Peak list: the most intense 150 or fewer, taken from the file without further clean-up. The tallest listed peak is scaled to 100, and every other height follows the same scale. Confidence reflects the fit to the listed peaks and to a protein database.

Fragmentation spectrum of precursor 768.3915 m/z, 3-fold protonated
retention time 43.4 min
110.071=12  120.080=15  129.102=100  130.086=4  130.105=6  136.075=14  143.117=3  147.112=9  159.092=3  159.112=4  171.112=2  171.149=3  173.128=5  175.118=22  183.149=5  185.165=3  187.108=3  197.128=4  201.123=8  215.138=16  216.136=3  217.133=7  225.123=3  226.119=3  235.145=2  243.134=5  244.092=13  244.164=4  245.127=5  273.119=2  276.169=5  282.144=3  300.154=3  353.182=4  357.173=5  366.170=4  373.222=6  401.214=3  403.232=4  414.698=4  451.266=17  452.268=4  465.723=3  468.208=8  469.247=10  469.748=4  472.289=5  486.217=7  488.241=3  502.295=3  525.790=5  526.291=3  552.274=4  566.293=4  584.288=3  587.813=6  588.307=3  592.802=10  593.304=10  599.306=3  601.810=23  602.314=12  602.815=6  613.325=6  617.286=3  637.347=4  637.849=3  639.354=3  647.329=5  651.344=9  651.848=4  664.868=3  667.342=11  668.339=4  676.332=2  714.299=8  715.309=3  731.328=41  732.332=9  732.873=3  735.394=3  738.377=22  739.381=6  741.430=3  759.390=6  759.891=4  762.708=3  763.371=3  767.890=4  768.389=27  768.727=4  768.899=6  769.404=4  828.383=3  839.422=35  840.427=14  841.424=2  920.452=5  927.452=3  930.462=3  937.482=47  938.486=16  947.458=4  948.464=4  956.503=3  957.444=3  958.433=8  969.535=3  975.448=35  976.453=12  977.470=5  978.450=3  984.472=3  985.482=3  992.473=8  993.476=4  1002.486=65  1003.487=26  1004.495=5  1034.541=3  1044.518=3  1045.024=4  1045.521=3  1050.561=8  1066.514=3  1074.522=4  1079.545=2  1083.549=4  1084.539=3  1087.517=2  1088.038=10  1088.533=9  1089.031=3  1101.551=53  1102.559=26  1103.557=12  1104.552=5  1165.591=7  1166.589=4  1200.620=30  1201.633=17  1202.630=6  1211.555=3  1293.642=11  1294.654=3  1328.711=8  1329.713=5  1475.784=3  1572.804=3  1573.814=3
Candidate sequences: {"KSGQSENPFKVVYTATDYLR": "very strong"}
PTMs: none | Elemental formula: C103H159N27O33 | Error: -2.9 ppm | Explained intensity: 62% | Bonds covered: 17 of 19 | Precursor neutral mass: 2302.153 Da | Order not shown by the fragments: G3-Q4, Y18-L19
What each peak is:
120.080  imm F
136.075  imm Y
175.118  y1+
216.136  b2+
217.133  internal PF-CO
244.092  internal EN
245.127  internal PF
273.119  internal SGQ
276.169  internal FK
366.170  b7++
373.222  internal PFK
401.214  b4+
414.698  b8++
451.266  y3+
452.268  y3+ isotope
472.289  internal PFKV
488.241  b5+
552.274  b10++
566.293  y4+
592.802  b11-H2O++
593.304  b11-NH3++
601.810  b11++
602.314  b11++ isotope
602.815  b11++ 2nd isotope
617.286  b6+
651.344  b12++
651.848  b12++ isotope
664.868  y11++
667.342  y5+
668.339  y5+ isotope
714.299  b7-NH3+
715.309  b7-NH3+ isotope
731.328  b7+
732.332  b7+ isotope
732.873  b13++
738.377  y6+
739.381  y6+ isotope
762.708  prec-NH3+++
768.389  prec+++
768.727  prec+++ isotope
828.383  b8+
839.422  y7+
840.427  y7+ isotope
841.424  y7+ 2nd isotope
947.458  a9+
948.464  a9+ isotope
957.444  b9-H2O+
958.433  b9-NH3+
975.448  b9+
976.453  b9+ isotope
984.472  y8-H2O+
985.482  y8-H2O+ isotope
1002.486  y8+
1003.487  y8+ isotope
1004.495  y8+ 2nd isotope
1044.518  y18++
1045.024  y18++ isotope
1045.521  y18++ 2nd isotope
1083.549  y9-H2O+
1084.539  y9-NH3+
1088.038  y19++
1088.533  y19++ isotope
1089.031  y19++ 2nd isotope
1101.551  y9+
1102.559  y9+ isotope
1103.557  y9+ 2nd isotope
1104.552  y9+ 3rd isotope
1200.620  y10+
1201.633  y10+ isotope
1202.630  y10+ 2nd isotope
1328.711  y11+
1329.713  y11+ isotope
1475.784  y12+

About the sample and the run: Digest: trypsin. Spectra from Orbitrap Exploris 480, fragmentation method HCD.